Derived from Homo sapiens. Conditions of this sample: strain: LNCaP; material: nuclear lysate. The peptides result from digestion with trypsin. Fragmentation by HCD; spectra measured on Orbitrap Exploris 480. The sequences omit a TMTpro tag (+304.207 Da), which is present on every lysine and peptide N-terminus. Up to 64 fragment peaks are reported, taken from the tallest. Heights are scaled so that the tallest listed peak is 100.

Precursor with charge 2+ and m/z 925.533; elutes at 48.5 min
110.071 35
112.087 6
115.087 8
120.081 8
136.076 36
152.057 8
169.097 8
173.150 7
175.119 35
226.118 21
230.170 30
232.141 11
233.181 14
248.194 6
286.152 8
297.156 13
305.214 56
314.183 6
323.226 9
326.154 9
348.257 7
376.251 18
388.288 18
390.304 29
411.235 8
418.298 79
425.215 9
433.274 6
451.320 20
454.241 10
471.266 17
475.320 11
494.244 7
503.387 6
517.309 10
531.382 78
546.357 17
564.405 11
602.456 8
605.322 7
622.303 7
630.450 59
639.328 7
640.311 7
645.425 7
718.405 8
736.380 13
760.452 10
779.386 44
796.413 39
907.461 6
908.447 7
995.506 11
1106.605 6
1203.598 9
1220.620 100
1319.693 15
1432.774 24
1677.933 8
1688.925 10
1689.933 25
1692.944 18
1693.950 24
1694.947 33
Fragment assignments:
175.119  y1 +R
471.266  y4 +PAQ
796.413  y7 +PPM
995.506  y9 +AQ
1220.620  y11 +PQ
1319.693  y12 +V
1432.774  y13 +L
418.298  b1 +L
531.382  b2 +L
630.450  b3 +V
286.152  y2-NH3
454.241  y4-NH3
779.386  y7-NH3
1203.598  y11-NH3
390.304  a1
503.387  a2
602.456  a3
169.097  internal PA
226.118  internal PQ
297.156  internal PQA
326.154  internal PPM
425.215  internal PQAQ
494.244  internal PPMPA
622.303  internal PPMPAQ
112.087  imm R-NH3
305.214  cleaved tag
Best match: LLVPQAQPPMPAQR (confidence 99%)
Modifications: only the fixed ones
Chemical formula: C77[13C]7H141N21[15N]2O21S
Calculated mass: 1849.0569 Da
Share of listed intensity explained: 58%
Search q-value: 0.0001
Species: Homo sapiens
Precursor neutral mass: 1849.051 Da